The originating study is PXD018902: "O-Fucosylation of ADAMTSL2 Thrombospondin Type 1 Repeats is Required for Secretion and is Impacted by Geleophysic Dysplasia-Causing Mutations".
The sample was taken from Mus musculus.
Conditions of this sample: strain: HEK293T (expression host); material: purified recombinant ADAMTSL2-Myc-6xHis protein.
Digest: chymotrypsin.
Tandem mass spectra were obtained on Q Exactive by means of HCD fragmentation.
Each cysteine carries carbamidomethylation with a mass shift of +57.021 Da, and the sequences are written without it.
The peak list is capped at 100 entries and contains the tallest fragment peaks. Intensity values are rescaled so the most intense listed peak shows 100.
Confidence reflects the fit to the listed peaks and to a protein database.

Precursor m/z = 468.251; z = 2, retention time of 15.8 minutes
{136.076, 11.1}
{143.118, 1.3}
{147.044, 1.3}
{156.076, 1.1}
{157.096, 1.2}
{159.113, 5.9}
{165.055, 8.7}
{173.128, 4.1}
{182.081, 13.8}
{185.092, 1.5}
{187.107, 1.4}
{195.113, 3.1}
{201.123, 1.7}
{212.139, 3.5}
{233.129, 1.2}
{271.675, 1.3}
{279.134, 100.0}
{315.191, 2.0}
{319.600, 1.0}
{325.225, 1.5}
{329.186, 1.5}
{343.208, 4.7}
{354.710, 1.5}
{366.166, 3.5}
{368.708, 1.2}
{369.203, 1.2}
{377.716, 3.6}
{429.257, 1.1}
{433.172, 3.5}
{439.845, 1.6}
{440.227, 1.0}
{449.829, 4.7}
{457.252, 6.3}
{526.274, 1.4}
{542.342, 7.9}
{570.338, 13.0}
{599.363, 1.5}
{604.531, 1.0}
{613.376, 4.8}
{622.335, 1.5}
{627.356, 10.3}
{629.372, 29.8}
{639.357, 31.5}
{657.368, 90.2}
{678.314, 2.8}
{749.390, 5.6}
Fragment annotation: 182.081: y1 +Y, 279.134: y2 +P, 366.166: y3 +S, 749.390: y6 +RNL, 187.107: b2 +SV, 343.208: b3 +R, 457.252: b4 +N, 570.338: b5 +L, 657.368: b6 +S, 329.186: b6^2, 377.716: b7^2 +P, 440.227: b4-17, 639.357: b6-18, 368.708: b7-18^2, 369.203: b7-17^2, 159.113: a2, 429.257: a4, 542.342: a5, 629.372: a6, 157.096: int SP-28, 173.128: int LS-28, 185.092: int SP, 201.123: int LS, 136.076: Y immonium
Putative peptide: SVRNLSPY
Match confidence: almost certain, 99%
Competing matches: none close
Modified residues: none
Calculated monoisotopic mass: 934.4872 Da
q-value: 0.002
Protein match: Splicing factor, proline- and glutamine-rich (Sfpq, Q8VIJ6)